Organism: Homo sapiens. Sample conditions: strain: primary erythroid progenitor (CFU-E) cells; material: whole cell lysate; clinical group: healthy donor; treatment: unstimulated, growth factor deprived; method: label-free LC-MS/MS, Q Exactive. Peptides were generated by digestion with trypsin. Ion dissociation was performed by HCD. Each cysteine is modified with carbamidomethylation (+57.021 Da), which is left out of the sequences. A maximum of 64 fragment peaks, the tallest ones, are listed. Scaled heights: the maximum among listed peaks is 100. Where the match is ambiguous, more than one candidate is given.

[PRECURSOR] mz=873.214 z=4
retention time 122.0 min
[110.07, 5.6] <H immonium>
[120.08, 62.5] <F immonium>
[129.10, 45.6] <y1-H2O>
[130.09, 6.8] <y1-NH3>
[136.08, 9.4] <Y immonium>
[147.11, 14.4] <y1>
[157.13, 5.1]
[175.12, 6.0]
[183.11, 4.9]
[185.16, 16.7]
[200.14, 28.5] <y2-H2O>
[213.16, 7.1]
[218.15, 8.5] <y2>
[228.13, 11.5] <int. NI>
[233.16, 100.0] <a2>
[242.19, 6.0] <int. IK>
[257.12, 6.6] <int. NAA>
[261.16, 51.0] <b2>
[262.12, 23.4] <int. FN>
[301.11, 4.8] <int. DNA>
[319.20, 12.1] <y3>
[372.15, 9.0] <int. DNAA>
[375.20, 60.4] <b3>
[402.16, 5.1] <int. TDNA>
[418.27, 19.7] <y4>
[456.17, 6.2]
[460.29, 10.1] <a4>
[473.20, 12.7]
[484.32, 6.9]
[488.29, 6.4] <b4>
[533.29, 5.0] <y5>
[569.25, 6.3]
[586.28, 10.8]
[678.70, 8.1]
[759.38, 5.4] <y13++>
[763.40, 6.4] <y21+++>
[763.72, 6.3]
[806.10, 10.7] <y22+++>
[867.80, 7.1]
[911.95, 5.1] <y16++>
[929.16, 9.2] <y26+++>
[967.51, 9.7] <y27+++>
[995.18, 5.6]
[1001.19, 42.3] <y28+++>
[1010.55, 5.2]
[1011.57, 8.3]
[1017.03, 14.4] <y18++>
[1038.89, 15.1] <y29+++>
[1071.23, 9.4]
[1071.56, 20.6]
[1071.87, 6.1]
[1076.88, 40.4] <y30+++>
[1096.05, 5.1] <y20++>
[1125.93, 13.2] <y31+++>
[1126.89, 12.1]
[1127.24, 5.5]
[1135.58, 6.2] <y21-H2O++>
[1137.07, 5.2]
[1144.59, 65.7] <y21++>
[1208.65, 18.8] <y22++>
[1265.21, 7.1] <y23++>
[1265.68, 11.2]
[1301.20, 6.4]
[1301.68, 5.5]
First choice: IFNITDNAAIKPGTPLYAAHFRPGQYVDVTAK at M+1
How sure: high
Modifications: none; Chemical formula: C161H246N42O45; Calculated mass: 3487.8252 Da; Intensity explained: 79%; From protein: Large ribosomal subunit protein uL3m (MRPL3, P09001)